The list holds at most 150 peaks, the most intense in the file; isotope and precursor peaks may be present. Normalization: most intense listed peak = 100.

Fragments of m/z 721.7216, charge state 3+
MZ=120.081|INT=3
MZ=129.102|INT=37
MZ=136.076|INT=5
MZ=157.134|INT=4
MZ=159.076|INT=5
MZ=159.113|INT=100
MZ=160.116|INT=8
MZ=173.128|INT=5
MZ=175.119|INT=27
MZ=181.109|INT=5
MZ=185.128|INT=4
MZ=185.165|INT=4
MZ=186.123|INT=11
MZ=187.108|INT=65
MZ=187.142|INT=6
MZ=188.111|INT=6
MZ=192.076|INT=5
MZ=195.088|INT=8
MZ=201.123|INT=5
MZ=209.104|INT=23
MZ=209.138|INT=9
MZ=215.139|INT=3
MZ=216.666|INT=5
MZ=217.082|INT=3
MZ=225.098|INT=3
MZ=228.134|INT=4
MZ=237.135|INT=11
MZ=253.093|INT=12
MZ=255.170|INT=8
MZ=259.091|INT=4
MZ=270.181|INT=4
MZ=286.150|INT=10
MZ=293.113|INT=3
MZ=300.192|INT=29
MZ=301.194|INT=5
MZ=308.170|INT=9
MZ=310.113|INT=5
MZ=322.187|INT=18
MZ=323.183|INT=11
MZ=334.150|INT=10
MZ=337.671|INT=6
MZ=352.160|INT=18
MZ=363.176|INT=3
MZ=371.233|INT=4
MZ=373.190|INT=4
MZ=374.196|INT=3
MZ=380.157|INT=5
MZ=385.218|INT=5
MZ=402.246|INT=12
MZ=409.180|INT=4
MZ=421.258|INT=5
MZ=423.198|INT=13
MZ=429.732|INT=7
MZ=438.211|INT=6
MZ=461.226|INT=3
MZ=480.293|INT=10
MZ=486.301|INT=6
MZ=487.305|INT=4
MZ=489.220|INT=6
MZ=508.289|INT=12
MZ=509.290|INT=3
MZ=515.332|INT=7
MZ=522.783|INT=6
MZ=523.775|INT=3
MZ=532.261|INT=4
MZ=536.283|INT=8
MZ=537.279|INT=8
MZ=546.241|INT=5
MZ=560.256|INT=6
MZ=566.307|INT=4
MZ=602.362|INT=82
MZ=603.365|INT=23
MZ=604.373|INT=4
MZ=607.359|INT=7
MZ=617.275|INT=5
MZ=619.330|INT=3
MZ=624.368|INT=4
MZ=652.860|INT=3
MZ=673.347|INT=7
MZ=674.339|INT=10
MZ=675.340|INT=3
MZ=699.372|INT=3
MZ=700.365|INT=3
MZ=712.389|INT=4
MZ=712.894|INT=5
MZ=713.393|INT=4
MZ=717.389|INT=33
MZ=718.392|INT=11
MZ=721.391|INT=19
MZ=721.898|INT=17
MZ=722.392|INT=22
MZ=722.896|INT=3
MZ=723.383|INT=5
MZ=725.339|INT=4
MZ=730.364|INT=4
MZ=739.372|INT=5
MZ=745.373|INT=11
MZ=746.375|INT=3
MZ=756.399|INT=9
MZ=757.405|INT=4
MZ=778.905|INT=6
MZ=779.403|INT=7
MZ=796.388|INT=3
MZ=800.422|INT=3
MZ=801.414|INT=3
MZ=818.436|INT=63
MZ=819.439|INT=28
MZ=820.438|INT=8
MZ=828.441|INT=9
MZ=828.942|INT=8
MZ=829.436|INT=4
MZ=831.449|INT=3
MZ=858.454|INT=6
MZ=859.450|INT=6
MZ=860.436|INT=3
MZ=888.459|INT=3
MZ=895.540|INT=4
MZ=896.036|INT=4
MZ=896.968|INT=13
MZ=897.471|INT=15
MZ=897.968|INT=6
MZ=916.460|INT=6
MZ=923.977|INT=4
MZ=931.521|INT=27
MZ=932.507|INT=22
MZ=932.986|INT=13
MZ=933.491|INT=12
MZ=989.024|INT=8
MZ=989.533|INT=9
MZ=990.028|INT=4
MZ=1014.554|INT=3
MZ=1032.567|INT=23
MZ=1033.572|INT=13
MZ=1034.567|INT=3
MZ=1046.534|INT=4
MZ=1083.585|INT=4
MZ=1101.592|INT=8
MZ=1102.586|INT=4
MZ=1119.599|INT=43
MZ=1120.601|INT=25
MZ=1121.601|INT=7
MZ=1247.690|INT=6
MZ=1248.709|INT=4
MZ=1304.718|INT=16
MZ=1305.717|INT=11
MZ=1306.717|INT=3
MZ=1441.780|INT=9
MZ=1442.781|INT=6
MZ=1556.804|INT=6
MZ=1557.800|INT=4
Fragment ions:
- a2+, 159.113
- y5+, 602.362
- b2+, 187.108
- y7+, 818.436
- y10+, 1119.599
- y6+, 717.389
- b3+, 300.192
- y7+ iso1, 819.439
- y1+, 175.119
- y8+, 931.521
- y10+ iso1, 1120.601
- y9+, 1032.567
- y5+ iso1, 603.365
- AH internal, 209.104
- HVD internal, 352.160
- IAH internal, 322.187
- y12+, 1304.718
- y16++ iso1, 897.471
- y16++, 896.968
- AHVD internal, 423.198
- y9+ iso1, 1033.572
- DH internal, 253.093
- y3+, 402.246
- b5+, 508.289
- GK internal, 186.123
- y6+ iso1, 718.392
- HGK internal, 323.183
- y12+ iso1, 1305.717
- HV internal, 237.135
- a5+, 480.293
- y2-NH3+, 286.150
- AHV internal, 308.170
- HV-CO internal, 209.138
- y18++ iso1, 989.533
- y15++, 828.441
- y13+, 1441.780
- HG internal, 195.088
- y7+ iso2, 820.438
- y10-H2O+, 1101.592
- a2+ iso1, 160.116
- y18++, 989.024
- y15++ iso1, 828.942
- y4+, 515.332
- y14++ iso1, 779.403
- b6+, 607.359
- y10+ iso2, 1121.601
- b8+, 859.450
- DHGK internal, 438.211
- y14+, 1556.804
- b10++, 522.783
- y11+, 1247.690
- HVDH internal, 489.220
- y13+ iso1, 1442.781
- b2+ iso1, 188.111
- y16++ iso2, 897.968
- TL-CO internal, 187.142
- b9+, 916.460
- y14++, 778.905
- SL-CO internal, 173.128
- DHG internal, 310.113
- AH-CO internal, 181.109
- VIAH internal, 421.258
- y3-NH3+, 385.218
- SL internal, 201.123
- b3+ iso1, 301.194
- y13-H2O++ iso1, 712.894
- IA internal, 185.128
- VDHG internal, 409.180
- y10-H2O+ iso1, 1102.586
- y18++ iso2, 990.028
- y14+ iso1, 1557.800
- y15++ iso2, 829.436
- y17-NH3++, 923.977
- y5+ iso2, 604.373
- IA-CO internal, 157.134
- b4+, 371.233
- y13-H2O++ iso2, 713.393
- y13-H2O++, 712.389
- VQ internal, 228.134
- y6-NH3+, 700.365
- TL internal, 215.139
- TD internal, 217.082
- y16-NH3++, 888.459
- a8+, 831.449
- DH-CO internal, 225.098
- y6-H2O+, 699.372
- b5+ iso1, 509.290
- y7-H2O+, 800.422
- y12+ iso2, 1306.717
- y7-NH3+, 801.414
- y9-H2O+, 1014.554
- y12++, 652.860
- y9+ iso2, 1034.567
Match: SVIAHVDHGKSTLTDSLVQR
Certainty: firm
Formula: C92H155N29O31; Calculated mass: 2162.1444 Da; Precursor mass error: -0.7 ppm; Explained intensity: 74%; Cleavages seen: 17 of 19; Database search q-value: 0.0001; Neutral mass: 2162.143 Da; Order not shown by the fragments: S1-V2, V18-Q19

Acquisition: Recorded for this sample: organism: Alternaria alternata; material: resting conidia. The proteins underwent trypsin digestion. Acquisition was done on Q Exactive.